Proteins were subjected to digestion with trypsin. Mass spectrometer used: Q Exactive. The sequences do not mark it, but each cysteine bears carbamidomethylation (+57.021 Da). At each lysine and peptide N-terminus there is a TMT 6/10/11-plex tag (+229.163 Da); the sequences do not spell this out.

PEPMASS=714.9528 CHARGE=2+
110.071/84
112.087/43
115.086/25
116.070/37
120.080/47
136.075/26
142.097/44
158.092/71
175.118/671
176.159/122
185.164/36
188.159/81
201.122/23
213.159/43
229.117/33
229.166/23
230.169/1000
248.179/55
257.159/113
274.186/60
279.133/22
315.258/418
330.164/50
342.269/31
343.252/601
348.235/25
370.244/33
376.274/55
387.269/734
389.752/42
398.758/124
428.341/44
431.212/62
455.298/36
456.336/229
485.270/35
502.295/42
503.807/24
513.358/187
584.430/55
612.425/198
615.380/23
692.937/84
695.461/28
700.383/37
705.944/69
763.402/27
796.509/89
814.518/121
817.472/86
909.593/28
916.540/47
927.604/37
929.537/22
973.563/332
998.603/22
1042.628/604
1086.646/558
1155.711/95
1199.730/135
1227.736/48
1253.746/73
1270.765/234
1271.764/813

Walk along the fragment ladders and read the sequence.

With m/z 714.9528 and charge 2+, the precursor has a neutral mass of 1427.891 Da.

y-ion ladder, read starting at the C-terminus, from H2O plus a proton (19.018):
y1 175.118: +156.100 = R
y2 274.186: +99.068 = V
y3 387.269: +113.083 = L/I
y4 502.295: +115.026 = D
y5 615.380: +113.085 = L/I
y7 817.472: +202.092 = a gap (could be A + M, or T + T, in either order)
y8 916.540: +99.068 = V
y9 973.563: +57.023 = G
y10 1086.646: +113.083 = L/I
How far from the last y ion to MH+? 342.25 = L/I with the terminal +229.16

b series, N-terminal end first, starting from the mass of a proton (1.007):
b1 343.252: +342.245 = L/I with the terminal +229.16
b2 456.336: +113.084 = L/I
b3 513.358: +57.022 = G
b4 612.425: +99.067 = V
b6 814.518: +202.093 = a gap (could be A + M, or T + T, in either order)
b7 927.604: +113.086 = L/I
b8 1042.628: +115.024 = D
b9 1155.711: +113.083 = L/I
Interval from the last b ion to the full peptide (MH+ less H2O): 255.18 = a gap (could be R + V, in either order)

The steps fix LLGV<202.093>LDLVR, where a mass stands for residues that they leave open. L = Leu or Ile.

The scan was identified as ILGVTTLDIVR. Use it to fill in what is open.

202.093 Da is TT, whose residues add up to 202.095.
Its calculated mass is 1427.891 Da, and the precursor gives 1427.891.

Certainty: 99%
Fragment annotation:
- y1, 175.118
- y2, 274.186
- y3, 387.269
- y4, 502.295
- y5, 615.380
- y7, 817.472
- y8, 916.540
- y9, 973.563
- y10, 1086.646
- b1, 343.252
- b2, 456.336
- b3, 513.358
- b4, 612.425
- b6, 814.518
- b7, 927.604
- b8, 1042.628
- b9, 1155.711
- y1-NH3, 158.092
- y2-NH3, 257.159
- y3-NH3, 370.244
- y4-NH3, 485.270
- b5-H2O, 695.461
- b6-H2O, 796.509
- b7-H2O, 909.593
- a1, 315.258
- a2, 428.341
- a4, 584.430
- precursor-H2O^2, 705.944
- int. IV-CO, 185.164
- int. VT, 201.122
- int. IV, 213.159
- int. LD, 229.117
- int. TLD, 330.164
- int. TTLD, 431.212
- imm R-NH3, 112.087
- cleaved tag, 230.169